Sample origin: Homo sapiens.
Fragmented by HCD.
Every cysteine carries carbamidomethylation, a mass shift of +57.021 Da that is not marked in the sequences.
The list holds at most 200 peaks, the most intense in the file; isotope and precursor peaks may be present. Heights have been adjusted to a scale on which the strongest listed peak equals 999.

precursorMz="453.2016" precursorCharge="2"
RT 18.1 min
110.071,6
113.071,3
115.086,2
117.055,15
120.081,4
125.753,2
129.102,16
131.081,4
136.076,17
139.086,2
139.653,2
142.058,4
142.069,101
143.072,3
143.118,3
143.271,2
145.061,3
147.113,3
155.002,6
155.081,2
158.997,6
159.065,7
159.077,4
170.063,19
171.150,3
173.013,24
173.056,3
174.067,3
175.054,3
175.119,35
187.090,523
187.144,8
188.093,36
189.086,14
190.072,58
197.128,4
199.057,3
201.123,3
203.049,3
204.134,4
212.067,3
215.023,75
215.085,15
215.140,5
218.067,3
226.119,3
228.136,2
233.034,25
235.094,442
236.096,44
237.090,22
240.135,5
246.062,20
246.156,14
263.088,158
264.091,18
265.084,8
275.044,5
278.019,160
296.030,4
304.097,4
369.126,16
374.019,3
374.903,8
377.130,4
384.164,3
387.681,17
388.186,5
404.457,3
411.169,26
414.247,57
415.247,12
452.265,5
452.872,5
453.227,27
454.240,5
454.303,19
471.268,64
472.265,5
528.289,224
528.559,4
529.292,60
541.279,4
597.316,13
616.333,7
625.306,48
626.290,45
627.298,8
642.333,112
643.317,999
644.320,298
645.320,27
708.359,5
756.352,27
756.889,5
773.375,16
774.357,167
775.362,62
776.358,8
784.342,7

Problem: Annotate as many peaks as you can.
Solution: y1 +R = 175.12 | y2 +A = 246.16 | y4 +PA = 414.25 | y5 +G = 471.27 | y6 +G = 528.29 | y7 +N(+0.98) = 643.32 | y8 +M = 774.36 | y8++ = 387.68 | b2 +MM = 263.09 | y7-NH3 = 626.29 | a2 = 235.09 | N(+0.98)G-CO internal = 145.06 | GP internal = 155.08 | N(+0.98)G internal = 173.06 | GPA internal = 226.12 | PAA internal = 240.14 | MN(+0.98)G internal = 304.10 | a2 isotope = 236.10 | b2 isotope = 264.09 | y8++ isotope = 388.19 | y4 isotope = 415.25 | y6 isotope = 529.29 | y7-NH3 isotope = 627.30 | y7 isotope = 644.32 | y7 2nd isotope = 645.32 | y8 isotope = 775.36 | y8 2nd isotope = 776.36

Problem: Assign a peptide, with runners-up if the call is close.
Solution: MMN(+0.98)GGPAAR
Estimated confidence: very strong
Other candidates: none close

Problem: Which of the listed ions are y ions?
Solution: y1, y2, y4, y5, y6, y7 and y8.

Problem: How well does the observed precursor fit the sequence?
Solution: The expected m/z is 453.2020, making the error -0.9 ppm.